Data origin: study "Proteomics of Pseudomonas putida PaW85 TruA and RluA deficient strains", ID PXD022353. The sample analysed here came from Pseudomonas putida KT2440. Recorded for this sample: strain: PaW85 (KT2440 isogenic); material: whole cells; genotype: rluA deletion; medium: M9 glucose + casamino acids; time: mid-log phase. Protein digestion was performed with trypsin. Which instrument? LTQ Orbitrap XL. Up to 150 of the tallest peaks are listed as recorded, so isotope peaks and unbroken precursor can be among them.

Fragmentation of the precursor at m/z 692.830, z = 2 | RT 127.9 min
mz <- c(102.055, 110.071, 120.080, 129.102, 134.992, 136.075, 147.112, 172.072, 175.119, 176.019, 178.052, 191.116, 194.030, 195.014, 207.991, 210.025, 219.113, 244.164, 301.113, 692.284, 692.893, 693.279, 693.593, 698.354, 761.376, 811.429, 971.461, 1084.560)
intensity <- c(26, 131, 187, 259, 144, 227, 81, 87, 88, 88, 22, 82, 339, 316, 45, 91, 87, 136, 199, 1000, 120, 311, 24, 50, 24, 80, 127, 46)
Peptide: NGELC[+57.0215]LYYQPK (0.99)
Mods: carbamidomethylation on C5
Monoisotopic mass: 1383.6493 Da
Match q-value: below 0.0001
Protein match: Sensory box protein (PP_2258, Q88KN2)
Position in protein: 313-323
Marked peaks:
  102.055 imm(E)
  129.102 y1-H2O+
  136.075 imm(Y)
  147.112 y1+
  172.072 b2+
  244.164 y2+
  301.113 b3+
  698.354 y5+
  811.429 y6+
  971.461 y7+
  1084.560 y8+